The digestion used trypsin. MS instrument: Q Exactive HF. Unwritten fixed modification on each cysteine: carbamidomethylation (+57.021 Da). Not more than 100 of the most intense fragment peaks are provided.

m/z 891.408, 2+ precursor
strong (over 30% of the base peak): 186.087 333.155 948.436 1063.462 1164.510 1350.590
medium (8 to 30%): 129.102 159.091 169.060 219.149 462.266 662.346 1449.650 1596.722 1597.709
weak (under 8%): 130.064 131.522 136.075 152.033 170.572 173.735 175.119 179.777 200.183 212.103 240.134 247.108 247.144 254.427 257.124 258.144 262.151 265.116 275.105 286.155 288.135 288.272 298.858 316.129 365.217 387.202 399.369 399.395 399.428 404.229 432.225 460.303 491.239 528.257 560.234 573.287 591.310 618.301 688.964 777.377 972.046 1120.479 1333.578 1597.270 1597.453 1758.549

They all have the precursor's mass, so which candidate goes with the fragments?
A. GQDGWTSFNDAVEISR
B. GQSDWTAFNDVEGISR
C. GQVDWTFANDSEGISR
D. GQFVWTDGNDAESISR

Result: D, GQFVWTDGNDAESISR.

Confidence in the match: 0.99
Fragment assignments: {"159.09": "imm. W", "169.06": "b(2)-NH3", "175.12": "y(1)", "186.09": "b(2)", "219.15": "int. FV-CO", "247.14": "int. FV", "262.15": "y(2)", "286.16": "int. VW", "288.14": "int. WT", "316.13": "b(3)-NH3", "333.16": "b(3)", "387.20": "int. VWT", "404.23": "a(4)", "432.23": "b(4)", "462.27": "y(4)", "591.31": "y(5)", "618.30": "b(5)", "662.35": "y(6)", "777.38": "y(7)", "948.44": "y(9)", "1063.46": "y(10)", "1164.51": "y(11)", "1350.59": "y(12)", "1449.65": "y(13)", "1596.72": "y(14)"}